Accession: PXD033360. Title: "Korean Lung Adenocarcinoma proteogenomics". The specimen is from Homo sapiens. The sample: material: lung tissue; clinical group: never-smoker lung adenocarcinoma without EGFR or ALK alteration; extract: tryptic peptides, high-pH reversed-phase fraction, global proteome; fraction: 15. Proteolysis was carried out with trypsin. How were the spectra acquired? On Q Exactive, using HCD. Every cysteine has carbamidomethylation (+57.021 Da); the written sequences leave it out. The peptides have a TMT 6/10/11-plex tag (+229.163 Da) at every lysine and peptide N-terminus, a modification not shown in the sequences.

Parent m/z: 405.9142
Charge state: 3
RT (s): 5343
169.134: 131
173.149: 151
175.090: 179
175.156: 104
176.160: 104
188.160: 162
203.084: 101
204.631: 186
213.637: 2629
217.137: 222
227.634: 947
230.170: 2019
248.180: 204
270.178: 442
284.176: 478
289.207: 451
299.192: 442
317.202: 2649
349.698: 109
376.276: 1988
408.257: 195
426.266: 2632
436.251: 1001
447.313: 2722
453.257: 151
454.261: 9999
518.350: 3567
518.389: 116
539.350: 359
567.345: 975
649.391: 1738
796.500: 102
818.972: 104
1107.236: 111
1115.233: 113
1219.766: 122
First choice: SHIMAAK
Confidence: 99%
Elemental formula: C48[13C]8H96N12[15N]2O13S | Calculated monoisotopic mass: 1214.7211 Da | Precursor error: -0.3 ppm | Matched intensity: 85% | Bonds covered: 6 of 6 | Protein: T-complex protein 1 subunit epsilon (CCT5, P48643) | Species: Homo sapiens
Ions assigned: y1 = 376.28; y2 = 447.31; y3 = 518.35; y4 = 649.39; y4^3 = 217.14; b1 = 317.20; b2 = 454.26; b2^2 = 227.63; b3 = 567.35; b3^2 = 284.18; b4^2 = 349.70; b2-H2O = 436.25; a1 = 289.21; a2 = 426.27; a3 = 539.35; internal MA-CO = 175.09; internal MA = 203.08; cleaved tag = 230.17